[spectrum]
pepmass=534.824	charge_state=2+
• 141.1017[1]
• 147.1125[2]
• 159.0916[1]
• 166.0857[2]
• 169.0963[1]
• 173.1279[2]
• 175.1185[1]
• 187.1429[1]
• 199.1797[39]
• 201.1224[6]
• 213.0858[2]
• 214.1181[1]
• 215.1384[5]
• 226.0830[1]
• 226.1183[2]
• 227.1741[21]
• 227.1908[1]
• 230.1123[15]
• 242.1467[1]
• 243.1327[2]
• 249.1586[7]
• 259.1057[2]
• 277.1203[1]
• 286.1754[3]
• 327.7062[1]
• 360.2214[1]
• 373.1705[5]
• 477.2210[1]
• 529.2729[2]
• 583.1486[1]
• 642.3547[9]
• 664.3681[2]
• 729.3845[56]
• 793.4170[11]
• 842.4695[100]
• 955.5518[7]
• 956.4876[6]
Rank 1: ILISLRPQE, probability 99%
Modifications: none
Molecular formula: C48H85N13O14
Monoisotopic mass: 1067.6339 Da
Share of listed intensity explained: 77%
Species: Homo sapiens
Peptide ends: one end was not made by the enzyme
Peak assignments:
- internal IS-CO, 173.1279
- a2, 199.1797
- internal IS, 201.1224
- internal PQ, 226.1183
- b2, 227.1741
- y3, 373.1705
- y4, 529.2729
- y5, 642.3547
- y6, 729.3845
- y7, 842.4695
- y8, 955.5518

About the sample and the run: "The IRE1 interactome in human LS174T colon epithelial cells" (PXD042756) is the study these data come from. Taxon: Homo sapiens. Doxycycline-induced IRE1-FLAG pulldown with anti-FLAG on streptavidin beads, on-bead trypsin digestion, Q Exactive Orbitrap LC-MS, label-free quantification. The sample: strain: LS174T; material: colon epithelial cell line. The protease used was trypsin. Run on Q Exactive. Fragments with a clear isotope pattern were recalculated as singly charged ions.